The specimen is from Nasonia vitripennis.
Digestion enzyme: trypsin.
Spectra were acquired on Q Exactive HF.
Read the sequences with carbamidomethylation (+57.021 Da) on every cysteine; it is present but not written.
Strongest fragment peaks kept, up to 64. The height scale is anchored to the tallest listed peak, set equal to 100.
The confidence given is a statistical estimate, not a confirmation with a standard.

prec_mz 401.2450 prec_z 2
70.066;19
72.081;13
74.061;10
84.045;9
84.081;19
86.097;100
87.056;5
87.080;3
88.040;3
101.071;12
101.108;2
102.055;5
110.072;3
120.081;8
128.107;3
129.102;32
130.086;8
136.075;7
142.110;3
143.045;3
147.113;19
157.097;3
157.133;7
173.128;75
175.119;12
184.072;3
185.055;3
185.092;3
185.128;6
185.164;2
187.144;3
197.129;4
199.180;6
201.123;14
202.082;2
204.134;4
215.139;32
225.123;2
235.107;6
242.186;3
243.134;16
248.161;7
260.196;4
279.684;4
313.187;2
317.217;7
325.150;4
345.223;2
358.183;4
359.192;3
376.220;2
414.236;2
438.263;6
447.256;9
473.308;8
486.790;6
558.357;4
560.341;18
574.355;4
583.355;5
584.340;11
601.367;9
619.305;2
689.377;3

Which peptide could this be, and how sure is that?
TVQGVGLK
Conf.: 99%

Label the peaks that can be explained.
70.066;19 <?>
72.081;13 <V immonium>
74.061;10 <a1>
84.045;9 <Q-NH3 immonium>
84.081;19 <K-NH3 immonium>
86.097;100 <L/I immonium>
87.056;5 <?>
87.080;3 <?>
88.040;3 <?>
101.071;12 <Q immonium>
101.108;2 <K immonium>
102.055;5 <?>
110.072;3 <?>
120.081;8 <?>
128.107;3 <?>
129.102;32 <y1-H2O>
130.086;8 <y1-NH3>
136.075;7 <?>
142.110;3 <?>
143.045;3 <?>
147.113;19 <y1>
157.097;3 <internal GV>
157.133;7 <?>
173.128;75 <a2>
175.119;12 <?>
184.072;3 <?>
185.055;3 <?>
185.092;3 <?>
185.128;6 <?>
185.164;2 <?>
187.144;3 <?>
197.129;4 <?>
199.180;6 <?>
201.123;14 <b2>
202.082;2 <?>
204.134;4 <?>
215.139;32 <?>
225.123;2 <?>
235.107;6 <?>
242.186;3 <y2-H2O>
243.134;16 <?>
248.161;7 <?>
260.196;4 <y2>
279.684;4 <?>
313.187;2 <?>
317.217;7 <y3>
325.150;4 <?>
345.223;2 <?>
358.183;4 <?>
359.192;3 <?>
376.220;2 <?>
414.236;2 <?>
438.263;6 <?>
447.256;9 <?>
473.308;8 <y5>
486.790;6 <?>
558.357;4 <?>
560.341;18 <?>
574.355;4 <?>
583.355;5 <?>
584.340;11 <y6-NH3>
601.367;9 <y6>
619.305;2 <?>
689.377;3 <?>

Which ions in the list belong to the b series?
b2.